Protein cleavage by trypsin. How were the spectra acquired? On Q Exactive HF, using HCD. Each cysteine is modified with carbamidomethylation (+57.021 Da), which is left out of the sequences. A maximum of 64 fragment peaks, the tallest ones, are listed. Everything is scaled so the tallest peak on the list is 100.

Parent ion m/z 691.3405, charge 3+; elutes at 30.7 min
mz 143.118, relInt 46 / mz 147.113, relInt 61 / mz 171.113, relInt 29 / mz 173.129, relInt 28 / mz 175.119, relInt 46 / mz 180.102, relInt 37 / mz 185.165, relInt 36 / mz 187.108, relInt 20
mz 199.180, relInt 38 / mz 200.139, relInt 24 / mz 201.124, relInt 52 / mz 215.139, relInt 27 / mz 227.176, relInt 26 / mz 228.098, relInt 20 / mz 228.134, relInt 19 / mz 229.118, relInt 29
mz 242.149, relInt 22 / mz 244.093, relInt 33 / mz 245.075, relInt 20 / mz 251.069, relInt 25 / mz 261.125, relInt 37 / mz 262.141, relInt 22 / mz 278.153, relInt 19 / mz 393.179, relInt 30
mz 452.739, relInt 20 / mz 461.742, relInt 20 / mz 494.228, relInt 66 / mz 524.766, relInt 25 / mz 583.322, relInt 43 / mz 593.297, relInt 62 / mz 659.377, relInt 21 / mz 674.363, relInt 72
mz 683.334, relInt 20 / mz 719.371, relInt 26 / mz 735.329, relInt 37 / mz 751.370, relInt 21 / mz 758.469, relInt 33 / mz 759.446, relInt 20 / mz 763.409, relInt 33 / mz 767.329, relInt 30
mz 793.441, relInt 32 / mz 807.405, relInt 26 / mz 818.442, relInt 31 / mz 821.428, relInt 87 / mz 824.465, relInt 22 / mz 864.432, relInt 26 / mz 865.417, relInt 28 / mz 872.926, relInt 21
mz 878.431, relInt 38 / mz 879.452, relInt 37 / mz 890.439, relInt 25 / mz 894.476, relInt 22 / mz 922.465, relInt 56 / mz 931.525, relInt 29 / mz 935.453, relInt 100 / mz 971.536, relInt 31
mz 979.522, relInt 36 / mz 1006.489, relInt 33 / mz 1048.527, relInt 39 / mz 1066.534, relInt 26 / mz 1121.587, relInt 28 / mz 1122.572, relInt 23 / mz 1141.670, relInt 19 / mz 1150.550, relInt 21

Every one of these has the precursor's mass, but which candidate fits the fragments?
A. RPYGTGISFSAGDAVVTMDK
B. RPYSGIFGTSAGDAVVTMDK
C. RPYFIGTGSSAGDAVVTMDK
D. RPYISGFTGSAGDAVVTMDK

Answer: D

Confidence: secure, 99%
Assigned peaks:
- y1, 147.11
- internal-AGD, 244.09
- y2, 262.14
- y3, 393.18
- b8-H2O^2+, 452.74
- b8^2+, 461.74
- y4, 494.23
- b10-H2O^2+, 524.77
- y5, 593.30
- b6, 674.36
- y7, 763.41
- a7, 793.44
- b7, 821.43
- y8, 878.43
- y9, 935.45
- y10, 1006.49
- b10-H2O, 1048.53
- b10, 1066.53
- y12, 1150.55